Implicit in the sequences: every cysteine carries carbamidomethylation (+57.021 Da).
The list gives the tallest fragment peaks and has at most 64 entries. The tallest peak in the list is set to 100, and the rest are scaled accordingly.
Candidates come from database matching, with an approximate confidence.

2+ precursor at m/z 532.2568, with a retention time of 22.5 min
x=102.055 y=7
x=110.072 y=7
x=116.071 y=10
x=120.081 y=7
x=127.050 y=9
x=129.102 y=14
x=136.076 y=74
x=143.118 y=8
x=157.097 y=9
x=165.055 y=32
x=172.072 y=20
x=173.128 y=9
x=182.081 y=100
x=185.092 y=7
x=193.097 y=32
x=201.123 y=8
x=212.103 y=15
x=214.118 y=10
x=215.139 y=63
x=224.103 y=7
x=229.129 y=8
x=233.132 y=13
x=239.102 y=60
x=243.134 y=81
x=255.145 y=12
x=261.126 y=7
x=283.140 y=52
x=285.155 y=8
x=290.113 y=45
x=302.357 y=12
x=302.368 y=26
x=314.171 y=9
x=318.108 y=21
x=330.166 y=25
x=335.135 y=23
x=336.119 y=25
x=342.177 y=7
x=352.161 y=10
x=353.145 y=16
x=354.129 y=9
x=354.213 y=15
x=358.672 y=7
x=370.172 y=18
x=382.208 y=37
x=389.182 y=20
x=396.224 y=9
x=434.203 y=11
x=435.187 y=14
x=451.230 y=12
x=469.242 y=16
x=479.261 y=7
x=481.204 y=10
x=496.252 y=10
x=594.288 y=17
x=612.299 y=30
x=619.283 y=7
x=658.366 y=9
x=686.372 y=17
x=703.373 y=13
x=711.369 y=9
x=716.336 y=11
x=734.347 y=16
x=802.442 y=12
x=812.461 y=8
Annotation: y1 182.081; y2 239.102; y3 353.145; y8 734.347; b2 243.134; b3 330.166; b7 612.299; b8 711.369; y3-H2O 335.135; y3-NH3 336.119; y4-H2O 434.203; y4-NH3 435.187; b7-H2O 594.288; a2 215.139; internal SP-CO 157.097; internal NG 172.072; internal SP 185.092; internal PGG 212.103; internal VN 214.118; internal PGGA 283.140; internal AVN 285.155; internal GAVN 342.177; internal PGGAV 382.208; internal PGGAVN 496.252; E immonium 102.055; Y immonium 136.076
Assignment: LESPGGAVNGY
Probability correct: 0.99
Chemical formula: C46H70N12O17
Calculated monoisotopic mass: 1062.4982 Da
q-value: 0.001
Precursor neutral mass: 1062.499 Da

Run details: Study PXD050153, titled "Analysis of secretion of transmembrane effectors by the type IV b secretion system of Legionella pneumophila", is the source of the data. The sample is from Legionella pneumophila. The study asks how transmembrane-domain effectors of Legionella pneumophila are secreted by the type IVb (Dot/Icm) secretion system. Bacterial crude membranes were separated on a sucrose density gradient into 12 fractions, and fractions were analysed by in-gel digestion and LC-MS/MS to profile effector localisation. Some inner membrane samples were urea-extracted before analysis. The digesting enzyme was trypsin. The instrument was Q Exactive, and the fragmentation method was HCD.